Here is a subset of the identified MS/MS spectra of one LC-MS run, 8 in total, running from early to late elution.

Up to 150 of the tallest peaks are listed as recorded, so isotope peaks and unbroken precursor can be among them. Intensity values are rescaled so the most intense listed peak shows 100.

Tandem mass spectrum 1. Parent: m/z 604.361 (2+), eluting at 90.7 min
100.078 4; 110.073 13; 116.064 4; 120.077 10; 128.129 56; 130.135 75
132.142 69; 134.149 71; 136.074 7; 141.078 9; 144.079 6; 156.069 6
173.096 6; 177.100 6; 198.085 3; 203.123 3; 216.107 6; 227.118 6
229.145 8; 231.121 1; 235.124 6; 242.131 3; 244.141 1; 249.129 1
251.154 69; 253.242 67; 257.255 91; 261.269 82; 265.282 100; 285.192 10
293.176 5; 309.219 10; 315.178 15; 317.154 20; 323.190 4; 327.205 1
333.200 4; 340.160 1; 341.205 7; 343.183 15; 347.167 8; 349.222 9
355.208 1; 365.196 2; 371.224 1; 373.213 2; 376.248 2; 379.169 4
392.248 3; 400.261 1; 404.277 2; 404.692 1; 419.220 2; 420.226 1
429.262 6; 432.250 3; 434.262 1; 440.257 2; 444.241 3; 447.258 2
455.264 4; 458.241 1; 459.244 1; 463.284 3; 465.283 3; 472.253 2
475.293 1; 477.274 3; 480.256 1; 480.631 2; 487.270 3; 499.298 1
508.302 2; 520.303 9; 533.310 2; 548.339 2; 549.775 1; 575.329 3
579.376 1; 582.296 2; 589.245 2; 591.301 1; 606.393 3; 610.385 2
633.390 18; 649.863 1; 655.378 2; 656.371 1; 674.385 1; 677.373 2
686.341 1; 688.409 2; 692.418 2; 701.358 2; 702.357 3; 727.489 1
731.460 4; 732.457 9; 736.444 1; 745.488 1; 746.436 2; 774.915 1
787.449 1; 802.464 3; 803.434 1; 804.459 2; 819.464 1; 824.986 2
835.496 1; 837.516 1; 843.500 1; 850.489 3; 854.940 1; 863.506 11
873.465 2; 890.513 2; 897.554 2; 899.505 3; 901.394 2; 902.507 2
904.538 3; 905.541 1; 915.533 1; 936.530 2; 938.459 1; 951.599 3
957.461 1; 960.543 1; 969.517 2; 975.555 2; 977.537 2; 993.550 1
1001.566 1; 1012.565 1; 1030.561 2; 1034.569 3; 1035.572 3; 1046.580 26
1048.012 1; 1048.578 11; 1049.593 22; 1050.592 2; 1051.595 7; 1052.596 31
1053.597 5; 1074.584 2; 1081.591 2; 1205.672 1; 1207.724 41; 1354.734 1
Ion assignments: 575.329 y5; 688.409 y6 +I; 802.464 y8 +GG; 463.284 b2 +(tmtpro)-TG; 520.303 b3 +G; 633.390 b4 +I; 732.457 b5 +V; 863.506 b6 +M; 128.129 reporter; 130.135 reporter; 132.142 reporter; 134.149 reporter
Best candidate: (tmtpro)-TGGIVMLGR
How sure: 90%
Calculated mass: 1206.7079 Da
Residues whose order the peaks leave open: L7-R9

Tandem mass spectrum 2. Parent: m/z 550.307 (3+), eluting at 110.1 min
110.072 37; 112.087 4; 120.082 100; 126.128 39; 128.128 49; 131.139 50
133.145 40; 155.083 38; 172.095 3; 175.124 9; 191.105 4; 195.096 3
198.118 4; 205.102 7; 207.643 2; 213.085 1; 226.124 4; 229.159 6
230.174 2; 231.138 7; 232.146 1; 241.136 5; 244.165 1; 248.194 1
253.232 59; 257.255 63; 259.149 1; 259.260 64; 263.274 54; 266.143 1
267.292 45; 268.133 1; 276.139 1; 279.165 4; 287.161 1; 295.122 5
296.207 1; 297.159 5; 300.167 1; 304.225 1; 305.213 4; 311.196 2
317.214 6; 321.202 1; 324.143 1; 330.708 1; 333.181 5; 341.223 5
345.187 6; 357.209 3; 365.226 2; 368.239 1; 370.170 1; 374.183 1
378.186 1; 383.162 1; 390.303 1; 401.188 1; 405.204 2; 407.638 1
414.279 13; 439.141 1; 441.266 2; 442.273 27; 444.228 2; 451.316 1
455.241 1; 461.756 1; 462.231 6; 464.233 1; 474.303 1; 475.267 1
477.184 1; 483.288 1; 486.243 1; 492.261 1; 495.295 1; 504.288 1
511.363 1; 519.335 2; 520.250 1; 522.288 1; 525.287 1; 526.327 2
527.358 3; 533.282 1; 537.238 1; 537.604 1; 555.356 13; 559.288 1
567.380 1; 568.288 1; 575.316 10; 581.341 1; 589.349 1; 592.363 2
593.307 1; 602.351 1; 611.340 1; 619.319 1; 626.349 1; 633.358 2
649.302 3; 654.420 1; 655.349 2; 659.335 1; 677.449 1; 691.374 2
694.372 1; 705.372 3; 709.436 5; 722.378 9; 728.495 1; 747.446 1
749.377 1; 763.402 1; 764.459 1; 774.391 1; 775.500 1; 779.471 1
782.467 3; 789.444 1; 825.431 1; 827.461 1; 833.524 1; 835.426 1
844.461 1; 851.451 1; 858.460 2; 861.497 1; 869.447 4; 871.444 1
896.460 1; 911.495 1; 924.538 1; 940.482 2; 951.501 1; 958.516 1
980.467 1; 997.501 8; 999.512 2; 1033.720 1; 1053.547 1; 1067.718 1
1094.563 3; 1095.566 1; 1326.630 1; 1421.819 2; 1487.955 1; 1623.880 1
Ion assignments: 405.204 y3 +TER; 462.231 y4 +G; 575.316 y5 +L; 722.378 y6 +F; 869.447 y7 +F; 940.482 y8 +A; 997.501 y9 +G; 1094.563 y10 +P; 442.273 b1 +(tmtpro)-H; 555.356 b2 +L; 709.436 b4 +PG; 444.228 y4-H2O; 851.451 y7-H2O; 980.467 y9-NH3; 414.279 a1; 527.358 a2; 110.072 imm H; 112.087 imm R-NH3; 120.082 imm F; 305.213 whole tag; 126.128 reporter; 128.128 reporter; 131.139 reporter; 133.145 reporter; 1095.566 y10 isotope
Best candidate: (tmtpro)-HLPGAFFLGTER
How sure: 99%
Calculated mass: 1647.9058 Da
Residues whose order the peaks leave open: T10-R12

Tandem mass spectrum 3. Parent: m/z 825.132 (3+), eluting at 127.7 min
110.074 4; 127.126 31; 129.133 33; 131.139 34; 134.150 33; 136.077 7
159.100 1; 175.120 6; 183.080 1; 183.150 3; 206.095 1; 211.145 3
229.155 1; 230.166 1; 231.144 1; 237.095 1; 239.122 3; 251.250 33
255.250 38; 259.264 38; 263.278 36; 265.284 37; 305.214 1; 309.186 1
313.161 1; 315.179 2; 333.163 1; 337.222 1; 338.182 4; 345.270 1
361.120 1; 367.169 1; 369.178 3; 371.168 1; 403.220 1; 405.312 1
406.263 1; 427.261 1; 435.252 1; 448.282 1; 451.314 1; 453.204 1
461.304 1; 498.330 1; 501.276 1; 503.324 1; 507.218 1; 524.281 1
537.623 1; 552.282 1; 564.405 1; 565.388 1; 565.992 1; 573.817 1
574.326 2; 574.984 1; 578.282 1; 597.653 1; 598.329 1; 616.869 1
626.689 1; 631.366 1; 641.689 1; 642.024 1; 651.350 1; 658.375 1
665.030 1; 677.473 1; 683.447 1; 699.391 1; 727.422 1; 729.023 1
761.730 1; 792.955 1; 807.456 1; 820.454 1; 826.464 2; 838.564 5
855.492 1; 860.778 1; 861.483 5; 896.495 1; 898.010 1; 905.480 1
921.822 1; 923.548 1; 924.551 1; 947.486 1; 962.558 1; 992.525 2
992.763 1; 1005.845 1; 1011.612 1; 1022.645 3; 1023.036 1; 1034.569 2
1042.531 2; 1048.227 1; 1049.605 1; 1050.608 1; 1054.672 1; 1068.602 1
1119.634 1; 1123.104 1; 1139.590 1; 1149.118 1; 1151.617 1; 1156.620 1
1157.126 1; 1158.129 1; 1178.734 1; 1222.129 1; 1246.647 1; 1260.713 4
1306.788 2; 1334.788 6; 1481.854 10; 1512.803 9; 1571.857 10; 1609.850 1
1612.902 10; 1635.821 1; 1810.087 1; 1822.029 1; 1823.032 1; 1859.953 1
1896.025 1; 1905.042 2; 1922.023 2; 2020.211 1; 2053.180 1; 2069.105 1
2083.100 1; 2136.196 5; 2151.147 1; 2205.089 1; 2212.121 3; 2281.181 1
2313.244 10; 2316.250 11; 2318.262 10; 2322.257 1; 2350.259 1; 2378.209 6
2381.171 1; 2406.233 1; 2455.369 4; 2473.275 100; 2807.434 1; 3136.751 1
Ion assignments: 175.120 y1 +R; 338.182 y2 +Y; 453.204 y3 +D; 552.282 y4 +V; 651.350 y5 +V; 861.483 y7 +PL; 992.525 y8 +M; 1139.590 y9 +F; 1635.821 y14; 1034.569 y15²⁺ +K(tmtpro); 406.263 b1 +(tmtpro)-T; 838.564 b2 +K(tmtpro); 1022.645 b4 +PS; 1334.788 b7 +PSQ; 1481.854 b8 +F; 1612.902 b9 +M; 855.492 b10²⁺ +P; 1823.032 b11 +L; 2136.196 b14 +VVD; 1068.602 b14²⁺; 1306.788 a7; 136.077 imm Y; 305.214 whole tag; 127.126 reporter; 129.133 reporter; 131.139 reporter; 134.150 reporter
Best candidate: (tmtpro)-TK(tmtpro)PSPSQFMPLVVDYR
How sure: 99%
Calculated mass: 2472.3696 Da
Residues whose order the peaks leave open: P3-S4, P5-Q7

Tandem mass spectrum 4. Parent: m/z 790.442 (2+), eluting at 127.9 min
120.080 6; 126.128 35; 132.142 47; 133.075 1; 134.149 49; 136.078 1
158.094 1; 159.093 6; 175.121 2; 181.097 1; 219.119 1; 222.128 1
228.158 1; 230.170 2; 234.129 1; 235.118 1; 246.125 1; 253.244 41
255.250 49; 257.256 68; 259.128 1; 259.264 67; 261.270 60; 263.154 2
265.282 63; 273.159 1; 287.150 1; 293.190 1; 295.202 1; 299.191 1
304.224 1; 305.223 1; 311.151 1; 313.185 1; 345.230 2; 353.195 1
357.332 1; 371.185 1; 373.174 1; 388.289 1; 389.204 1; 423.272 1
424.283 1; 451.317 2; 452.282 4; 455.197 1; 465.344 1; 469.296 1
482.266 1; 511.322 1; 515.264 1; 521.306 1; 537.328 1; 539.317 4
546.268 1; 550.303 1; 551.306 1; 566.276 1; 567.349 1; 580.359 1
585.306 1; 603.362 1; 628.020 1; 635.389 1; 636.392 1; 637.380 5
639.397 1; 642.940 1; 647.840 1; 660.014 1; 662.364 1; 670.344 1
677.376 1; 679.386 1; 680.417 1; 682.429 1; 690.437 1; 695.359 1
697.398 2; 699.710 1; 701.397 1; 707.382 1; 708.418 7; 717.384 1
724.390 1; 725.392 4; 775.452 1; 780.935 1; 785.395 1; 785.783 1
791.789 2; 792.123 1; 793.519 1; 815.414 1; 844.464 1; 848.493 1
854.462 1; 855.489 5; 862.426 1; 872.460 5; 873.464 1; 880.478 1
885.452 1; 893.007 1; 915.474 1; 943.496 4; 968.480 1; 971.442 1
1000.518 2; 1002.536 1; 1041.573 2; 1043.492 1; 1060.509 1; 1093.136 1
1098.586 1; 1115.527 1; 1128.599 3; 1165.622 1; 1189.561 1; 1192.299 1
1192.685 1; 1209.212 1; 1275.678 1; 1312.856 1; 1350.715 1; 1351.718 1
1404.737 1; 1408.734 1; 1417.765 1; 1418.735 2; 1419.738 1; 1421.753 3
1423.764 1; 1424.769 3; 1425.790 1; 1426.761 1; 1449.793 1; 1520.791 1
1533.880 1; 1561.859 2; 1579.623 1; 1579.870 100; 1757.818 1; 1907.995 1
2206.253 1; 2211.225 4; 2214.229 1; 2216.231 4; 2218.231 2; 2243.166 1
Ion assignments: 451.317 y1 +K(tmtpro); 580.359 y2 +E; 637.380 y3 +G; 708.418 y4 +A; 855.489 y5 +F; 1041.573 y6 +W; 1128.599 y7 +S; 452.282 b1 +(tmtpro)-F; 539.317 b2 +S; 725.392 b3 +W; 872.460 b4 +F; 943.496 b5 +A; 1000.518 b6 +G; 521.306 b2-H2O; 707.382 b3-H2O; 424.283 a1; 511.322 a2; 697.398 a3; 844.464 a4; 1579.870 parent; 120.080 imm F; 159.093 imm W; 126.128 reporter; 132.142 reporter; 134.149 reporter; 873.464 b4 isotope
Best candidate: (tmtpro)-FSWFAGEK(tmtpro)
How sure: 90%
Calculated mass: 1578.8692 Da
Residues whose order the peaks leave open: none

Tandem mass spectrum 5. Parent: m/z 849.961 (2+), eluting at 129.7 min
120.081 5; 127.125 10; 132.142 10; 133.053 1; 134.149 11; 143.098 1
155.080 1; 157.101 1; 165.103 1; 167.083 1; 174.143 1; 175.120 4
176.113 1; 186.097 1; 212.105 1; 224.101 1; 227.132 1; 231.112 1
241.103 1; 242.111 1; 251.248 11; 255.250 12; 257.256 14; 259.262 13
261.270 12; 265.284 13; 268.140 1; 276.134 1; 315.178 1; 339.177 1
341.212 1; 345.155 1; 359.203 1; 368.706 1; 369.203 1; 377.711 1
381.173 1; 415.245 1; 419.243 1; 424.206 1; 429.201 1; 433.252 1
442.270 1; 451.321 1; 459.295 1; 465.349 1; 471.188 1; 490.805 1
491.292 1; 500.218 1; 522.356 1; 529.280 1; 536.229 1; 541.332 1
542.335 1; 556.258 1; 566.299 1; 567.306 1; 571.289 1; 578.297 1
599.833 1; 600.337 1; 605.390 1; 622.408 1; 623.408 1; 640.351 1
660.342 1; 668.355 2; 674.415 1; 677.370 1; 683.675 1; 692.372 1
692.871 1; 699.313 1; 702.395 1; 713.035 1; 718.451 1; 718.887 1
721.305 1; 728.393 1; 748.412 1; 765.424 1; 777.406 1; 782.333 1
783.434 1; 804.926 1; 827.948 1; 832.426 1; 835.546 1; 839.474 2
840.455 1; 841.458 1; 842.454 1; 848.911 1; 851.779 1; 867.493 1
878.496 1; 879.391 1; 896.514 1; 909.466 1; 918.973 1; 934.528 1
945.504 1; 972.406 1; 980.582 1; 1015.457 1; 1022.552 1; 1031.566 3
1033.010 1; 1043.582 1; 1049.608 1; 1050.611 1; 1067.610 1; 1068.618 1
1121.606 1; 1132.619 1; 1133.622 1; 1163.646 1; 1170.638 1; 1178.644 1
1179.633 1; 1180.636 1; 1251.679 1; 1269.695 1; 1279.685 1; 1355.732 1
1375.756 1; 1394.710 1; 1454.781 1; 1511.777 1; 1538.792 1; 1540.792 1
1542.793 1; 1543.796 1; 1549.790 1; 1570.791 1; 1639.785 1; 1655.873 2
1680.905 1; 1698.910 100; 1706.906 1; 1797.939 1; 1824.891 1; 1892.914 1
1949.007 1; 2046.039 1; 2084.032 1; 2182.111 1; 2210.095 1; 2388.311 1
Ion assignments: 175.120 y1 +R; 578.297 y5; 677.370 y6 +V; 934.528 y9 +SGI; 1031.566 y10 +P; 1132.619 y11 +T; 1279.685 y12 +F; 640.351 y12²⁺; 567.306 b2 +(tmtpro)-DF; 668.355 b3 +T; 765.424 b4 +P; 909.466 b6 +SG; 1022.552 b7 +I; 1121.606 b8 +V; 1178.644 b9 +G; 660.342 y6-NH3; 1698.910 parent; 120.081 imm F; 127.125 reporter; 132.142 reporter; 134.149 reporter; 1133.622 y11 isotope
Best candidate: (tmtpro)-DFTPSGIVGAFQR
How sure: 90%
Calculated mass: 1697.9062 Da
Residues whose order the peaks leave open: S5-G6, A10-Q12
Probably mixed in: (tmtpro)-HTGPGILSMANAGPNTNGSQFFIC(cam)TAK(tmtpro)/4 at m/z 850.68, with 451.321 y1; 522.356 y2; 623.408 y3; 783.434 y4; 896.514 y5; 980.582 b7; 1043.582 y6; 1067.610 b8; 1269.695 b10; 1454.781 b12; 2210.095 b20

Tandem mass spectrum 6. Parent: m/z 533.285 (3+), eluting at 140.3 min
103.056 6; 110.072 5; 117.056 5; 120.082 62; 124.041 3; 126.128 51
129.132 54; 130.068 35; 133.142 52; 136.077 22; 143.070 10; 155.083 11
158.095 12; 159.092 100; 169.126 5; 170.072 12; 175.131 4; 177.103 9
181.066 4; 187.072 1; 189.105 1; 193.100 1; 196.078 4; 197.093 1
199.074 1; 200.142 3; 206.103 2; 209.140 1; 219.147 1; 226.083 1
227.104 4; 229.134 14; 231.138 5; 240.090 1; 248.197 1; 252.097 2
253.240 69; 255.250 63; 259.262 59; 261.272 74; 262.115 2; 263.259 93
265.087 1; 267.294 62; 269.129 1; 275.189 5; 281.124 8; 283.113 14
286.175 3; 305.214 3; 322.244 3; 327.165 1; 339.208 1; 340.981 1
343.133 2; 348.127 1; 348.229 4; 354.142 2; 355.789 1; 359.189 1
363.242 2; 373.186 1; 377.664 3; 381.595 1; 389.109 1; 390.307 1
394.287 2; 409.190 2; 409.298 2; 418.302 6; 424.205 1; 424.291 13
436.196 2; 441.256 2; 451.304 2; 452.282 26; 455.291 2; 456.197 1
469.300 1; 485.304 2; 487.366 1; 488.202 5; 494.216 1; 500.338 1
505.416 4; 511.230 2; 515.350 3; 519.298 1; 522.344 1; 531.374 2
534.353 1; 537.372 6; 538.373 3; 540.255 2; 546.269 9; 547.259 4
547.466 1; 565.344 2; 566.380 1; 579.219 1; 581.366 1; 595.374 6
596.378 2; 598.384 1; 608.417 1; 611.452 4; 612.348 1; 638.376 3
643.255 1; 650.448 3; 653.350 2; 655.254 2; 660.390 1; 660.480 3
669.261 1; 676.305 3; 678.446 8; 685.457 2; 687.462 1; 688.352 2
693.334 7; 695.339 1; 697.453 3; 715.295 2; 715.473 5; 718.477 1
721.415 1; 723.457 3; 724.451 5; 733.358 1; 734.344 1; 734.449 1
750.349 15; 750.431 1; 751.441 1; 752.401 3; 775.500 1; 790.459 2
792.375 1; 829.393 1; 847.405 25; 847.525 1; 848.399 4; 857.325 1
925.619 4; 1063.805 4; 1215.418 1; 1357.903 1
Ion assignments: 546.269 y5; 693.334 y6 +F; 750.349 y7 +G; 847.405 y8 +P; 424.205 y8²⁺; 452.282 b1 +(tmtpro)-F; 751.441 b3 +LW; 158.095 y1-NH3; 229.134 y2-NH3; 676.305 y6-NH3; 829.393 y8-H2O; 424.291 a1; 537.372 a2; 723.457 a3; 120.082 imm F; 159.092 imm W; 305.214 whole tag; 126.128 reporter; 129.132 reporter; 133.142 reporter; 538.373 a2 isotope
Best candidate: (tmtpro)-FLWPGFGENAR
How sure: 90%
Calculated mass: 1596.8374 Da
Residues whose order the peaks leave open: L2-W3, G7-R11

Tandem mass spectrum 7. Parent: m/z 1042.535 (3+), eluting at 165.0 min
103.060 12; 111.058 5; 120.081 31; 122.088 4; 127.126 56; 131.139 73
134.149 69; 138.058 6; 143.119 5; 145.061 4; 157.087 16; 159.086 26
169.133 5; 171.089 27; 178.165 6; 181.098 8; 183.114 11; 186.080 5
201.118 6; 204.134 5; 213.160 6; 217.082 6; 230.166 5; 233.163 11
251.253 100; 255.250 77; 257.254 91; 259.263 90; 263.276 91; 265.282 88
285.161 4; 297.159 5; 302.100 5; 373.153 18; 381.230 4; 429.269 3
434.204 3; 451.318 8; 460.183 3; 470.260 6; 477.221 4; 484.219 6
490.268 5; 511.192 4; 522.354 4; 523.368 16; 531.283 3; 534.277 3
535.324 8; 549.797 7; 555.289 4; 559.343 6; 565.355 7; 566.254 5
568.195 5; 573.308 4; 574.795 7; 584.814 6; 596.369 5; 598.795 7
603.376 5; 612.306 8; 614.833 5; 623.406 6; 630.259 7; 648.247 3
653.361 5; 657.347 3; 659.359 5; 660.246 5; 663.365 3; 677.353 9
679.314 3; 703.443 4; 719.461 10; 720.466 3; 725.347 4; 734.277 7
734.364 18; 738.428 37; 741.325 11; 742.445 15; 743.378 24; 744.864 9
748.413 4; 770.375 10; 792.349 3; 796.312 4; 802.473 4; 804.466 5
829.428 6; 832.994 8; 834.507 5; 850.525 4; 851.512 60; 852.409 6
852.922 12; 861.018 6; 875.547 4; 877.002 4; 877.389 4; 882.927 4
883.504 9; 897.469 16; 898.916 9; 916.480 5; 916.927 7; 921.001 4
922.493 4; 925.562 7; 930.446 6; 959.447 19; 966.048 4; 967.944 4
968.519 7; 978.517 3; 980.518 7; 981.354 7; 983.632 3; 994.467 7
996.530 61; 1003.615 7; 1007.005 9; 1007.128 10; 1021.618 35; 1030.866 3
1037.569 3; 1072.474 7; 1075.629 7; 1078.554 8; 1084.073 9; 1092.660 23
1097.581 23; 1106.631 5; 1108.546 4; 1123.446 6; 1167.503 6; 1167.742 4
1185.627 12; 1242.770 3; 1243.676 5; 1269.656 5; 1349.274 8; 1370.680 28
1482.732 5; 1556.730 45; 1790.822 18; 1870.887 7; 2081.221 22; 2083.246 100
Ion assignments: 451.318 y1 +K(tmtpro); 522.354 y2 +A; 623.406 y3 +T; 738.428 y4 +D; 851.512 y5 +I; 1021.618 y7 +GI; 1092.660 y8 +A; 596.369 y9²⁺ +V; 663.365 b4; 897.469 b6 +FS; 996.530 b7 +V; 1097.581 b8 +T; 1370.680 b11 +SGE; 1556.730 b13 +DA; 1790.822 b15 +FS; 1003.615 y7-H2O; 1075.629 y8-NH3; 978.517 b7-H2O; 302.100 int. GED; 120.081 imm F; 127.126 reporter; 131.139 reporter; 134.149 reporter
Best candidate: (tmtpro)-DVGSFSVTSGEDAFSSGVAGIIDTAK(tmtpro)
How sure: 99%
Calculated mass: 3124.6061 Da
Residues whose order the peaks leave open: D1-S4, F5-S6, S9-E11, D12-A13, F14-S15, S16-G17, G20-I21

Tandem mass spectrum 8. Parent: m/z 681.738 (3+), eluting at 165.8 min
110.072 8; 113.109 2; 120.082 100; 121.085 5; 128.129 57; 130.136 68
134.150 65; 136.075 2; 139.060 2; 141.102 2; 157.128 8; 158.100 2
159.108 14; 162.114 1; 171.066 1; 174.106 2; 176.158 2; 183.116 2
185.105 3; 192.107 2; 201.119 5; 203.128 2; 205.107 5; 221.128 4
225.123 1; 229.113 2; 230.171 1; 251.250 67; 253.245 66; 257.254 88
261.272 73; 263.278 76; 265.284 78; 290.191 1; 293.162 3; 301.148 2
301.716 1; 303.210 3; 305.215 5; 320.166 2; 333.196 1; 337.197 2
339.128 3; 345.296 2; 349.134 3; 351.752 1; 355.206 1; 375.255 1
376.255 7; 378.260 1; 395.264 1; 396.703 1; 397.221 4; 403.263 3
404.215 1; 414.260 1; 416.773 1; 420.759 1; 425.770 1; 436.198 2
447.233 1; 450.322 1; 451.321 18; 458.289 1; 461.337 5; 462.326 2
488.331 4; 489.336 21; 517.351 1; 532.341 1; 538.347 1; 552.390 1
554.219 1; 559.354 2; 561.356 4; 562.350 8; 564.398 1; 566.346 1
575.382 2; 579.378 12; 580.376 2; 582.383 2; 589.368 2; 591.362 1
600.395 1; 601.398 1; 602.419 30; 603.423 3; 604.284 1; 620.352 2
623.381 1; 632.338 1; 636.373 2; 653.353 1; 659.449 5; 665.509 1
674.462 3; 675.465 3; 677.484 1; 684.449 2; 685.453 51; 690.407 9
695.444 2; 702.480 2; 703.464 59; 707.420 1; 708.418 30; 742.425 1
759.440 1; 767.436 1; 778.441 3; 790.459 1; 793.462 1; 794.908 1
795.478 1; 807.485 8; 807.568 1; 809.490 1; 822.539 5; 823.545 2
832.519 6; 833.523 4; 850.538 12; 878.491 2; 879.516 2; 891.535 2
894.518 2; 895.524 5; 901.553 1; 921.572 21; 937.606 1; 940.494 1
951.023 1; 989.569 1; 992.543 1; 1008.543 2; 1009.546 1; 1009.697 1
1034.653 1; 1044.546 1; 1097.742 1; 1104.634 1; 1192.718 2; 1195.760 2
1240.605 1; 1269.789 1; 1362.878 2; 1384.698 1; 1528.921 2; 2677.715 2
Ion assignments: 451.321 y1 +K(tmtpro); 579.378 y2 +Q; 290.191 y2²⁺; 708.418 y3 +E; 807.485 y4 +V; 894.518 y5 +S; 376.255 b1 +(tmtpro)-A; 489.336 b2 +I; 602.419 b3 +L; 703.464 b4 +T; 850.538 b5 +F; 921.572 b6 +A; 1034.653 b7 +L; 562.350 y2-NH3; 690.407 y3-H2O; 790.459 y4-NH3; 1104.634 y7-H2O; 685.453 b4-H2O; 832.519 b5-H2O; 461.337 a2; 822.539 a5; 120.082 imm F; 305.215 whole tag; 128.129 reporter; 130.136 reporter; 134.150 reporter; 121.085 imm F isotope; 580.376 y2 isotope; 603.423 b3 isotope; 823.545 a5 isotope; 833.523 b5-H2O isotope
Best candidate: (tmtpro)-AILTFALDSVEQK(tmtpro)
How sure: 99%
Calculated mass: 2042.1909 Da
Residues whose order the peaks leave open: none

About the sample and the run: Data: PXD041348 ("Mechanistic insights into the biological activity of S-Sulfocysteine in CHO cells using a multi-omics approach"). Derived from Cricetulus griseus. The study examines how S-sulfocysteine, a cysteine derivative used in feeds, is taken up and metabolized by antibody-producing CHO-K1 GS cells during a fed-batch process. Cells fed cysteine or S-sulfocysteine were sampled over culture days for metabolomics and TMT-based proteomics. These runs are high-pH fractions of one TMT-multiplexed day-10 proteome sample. Sample conditions: run type: fraction series; strain: CHO-K1 GS; material: cells; extract: tryptic peptides, high pH reversed-phase fraction; fraction: fraction 4. The protein sample was treated with trypsin for digestion. Note that the instrument was timsTOF Pro.